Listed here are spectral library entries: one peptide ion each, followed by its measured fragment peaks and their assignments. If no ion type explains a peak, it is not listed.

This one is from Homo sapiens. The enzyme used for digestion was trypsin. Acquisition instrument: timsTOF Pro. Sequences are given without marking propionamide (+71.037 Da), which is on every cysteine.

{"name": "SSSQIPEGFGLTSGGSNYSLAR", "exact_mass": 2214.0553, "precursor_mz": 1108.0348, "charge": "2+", "masses": [1486.732, 1429.701, 1348.644, 1282.638, 1112.534, 1103.537, 1099.531, 1099.022, 1020.999, 1011.484, 990.437, 977.489, 933.429, 924.455, 916.408, 913.449, 867.438, 857.416, 856.914, 810.408, 786.360, 729.341, 609.338, 503.247, 486.216, 485.236, 475.251, 446.273, 431.192, 390.161, 372.155, 359.243, 284.124], "heights": [6, 3, 3, 17, 15, 15, 16, 10, 4, 15, 4, 7, 18, 18, 5, 7, 5, 67, 51, 5, 6, 7, 9, 100, 9, 16, 24, 10, 8, 39, 15, 5, 4], "assignment": ["y15", "y14", "b14", "y13", "y11", "b11", "prec-NH3^2", "prec-H2O^2", "y20^2", "y10", "b10", "y19^2", "b9", "y9", "b9-NH3", "y18^2", "y8", "y17^2 M+1", "y17^2", "y7", "b8", "b7", "y5", "b5", "b5-NH3", "b5-H2O", "a5", "y4", "int. PEGF", "b4", "b4-H2O", "y3", "int. PEG"]}
Chance of being right: 0.99

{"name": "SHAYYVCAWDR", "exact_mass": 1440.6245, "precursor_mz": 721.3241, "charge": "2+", "masses": [1217.536, 1146.501, 983.440, 820.380, 712.316, 677.801, 668.794, 622.263, 604.245, 594.265, 547.261, 476.224, 459.200, 352.150, 296.136, 290.146, 278.126, 225.101], "heights": [100, 90, 69, 67, 4, 36, 4, 21, 4, 10, 12, 10, 47, 3, 28, 3, 5, 37], "assignment": ["y9", "y8", "y7", "y6", "prec-H2O^2", "y10^2", "y10-H2O^2", "b5", "b5-H2O", "a5", "y4", "y3", "b4", "y5-H2O^2", "b3", "y2", "b3-H2O", "b2"]}
Chance of being right: 0.99

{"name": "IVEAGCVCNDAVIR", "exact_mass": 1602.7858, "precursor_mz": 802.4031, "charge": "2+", "masses": [1391.634, 1262.593, 1191.557, 1134.535, 960.485, 861.423, 844.388, 794.397, 793.894, 793.387, 745.853, 696.324, 687.382, 687.319, 644.308, 631.802, 573.339, 568.282, 567.775, 470.254, 432.156, 413.241, 387.270, 357.177, 342.200, 300.157, 288.204, 213.161], "heights": [25, 32, 69, 19, 62, 100, 7, 13, 9, 6, 10, 37, 28, 6, 27, 11, 15, 9, 7, 6, 5, 10, 11, 8, 23, 5, 19, 8], "assignment": ["y12", "y11", "y10", "y9", "y8", "y7", "y7-NH3", "prec-NH3^2 M+1", "prec-NH3^2", "prec-H2O^2", "y13^2", "y12^2", "y6", "y12-H2O^2", "b6", "y11^2", "y5", "y9^2 M+1", "y9^2", "b5", "int. EAGC", "b4", "y3", "int. VEAG", "b3", "int. VEA", "y2", "b2"]}
Chance of being right: 0.99